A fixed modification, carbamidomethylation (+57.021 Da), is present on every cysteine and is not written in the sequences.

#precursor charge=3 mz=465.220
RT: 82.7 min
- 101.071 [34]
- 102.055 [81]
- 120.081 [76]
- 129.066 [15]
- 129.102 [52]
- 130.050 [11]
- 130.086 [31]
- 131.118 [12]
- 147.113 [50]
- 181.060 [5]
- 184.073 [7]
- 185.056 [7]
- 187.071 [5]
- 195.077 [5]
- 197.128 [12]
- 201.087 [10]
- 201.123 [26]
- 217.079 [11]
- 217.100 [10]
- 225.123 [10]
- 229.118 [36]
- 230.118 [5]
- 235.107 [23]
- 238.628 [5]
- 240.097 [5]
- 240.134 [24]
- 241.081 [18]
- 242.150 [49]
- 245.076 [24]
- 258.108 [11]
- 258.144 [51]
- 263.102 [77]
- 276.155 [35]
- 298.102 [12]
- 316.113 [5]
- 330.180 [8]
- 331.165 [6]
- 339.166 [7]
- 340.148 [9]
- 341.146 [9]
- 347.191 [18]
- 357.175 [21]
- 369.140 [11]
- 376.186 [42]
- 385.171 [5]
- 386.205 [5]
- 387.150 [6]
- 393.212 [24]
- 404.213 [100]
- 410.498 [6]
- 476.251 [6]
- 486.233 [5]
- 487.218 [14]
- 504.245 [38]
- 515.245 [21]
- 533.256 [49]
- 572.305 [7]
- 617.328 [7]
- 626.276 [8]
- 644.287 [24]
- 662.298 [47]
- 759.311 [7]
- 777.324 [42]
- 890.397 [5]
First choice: FDIQLDEEGAEK (99%)
Elemental formula: C60H92N14O24 | Calculated mass: 1392.6409 Da | Matched intensity: 82% | Cleavages seen: 10 of 11 | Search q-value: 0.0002 | Neutral mass: 1392.638 Da
Ions assigned: 101.071 immonium Q, 102.055 immonium E, 120.081 immonium F, 129.066 GA internal, 129.102 y1-H2O, 130.086 y1-NH3, 147.113 y1, 187.071 EG internal, 201.087 AE internal, 201.123 DI-CO internal, 229.118 DI internal, 235.107 a2, 240.097 EGA-H2O internal, 242.150 IQ internal, 245.076 DE internal, 258.108 EGA internal, 258.144 y2-H2O, 263.102 b2, 276.155 y2, 298.102 EEG-H2O internal, 316.113 EEG internal, 347.191 y3, 357.175 DIQ internal, 376.186 b3, 386.205 y4-H2O, 387.150 EEGA internal, 404.213 y4, 476.251 a4, 486.233 b4-H2O, 487.218 b4-NH3, 504.245 b4, 515.245 y5-H2O, 533.256 y5, 617.328 b5, 644.287 y6-H2O, 662.298 y6, 759.311 y7-H2O, 777.324 y7

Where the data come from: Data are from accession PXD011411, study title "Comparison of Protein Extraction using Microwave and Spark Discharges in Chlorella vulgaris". The sample comes from Chlorella vulgaris. Experimental condition: material: whole cells; treatment: spark discharge; extract: pellet; time: directly processed. The digestion used trypsin. The peptide ions were fragmented by HCD; the mass spectrometer was Q Exactive.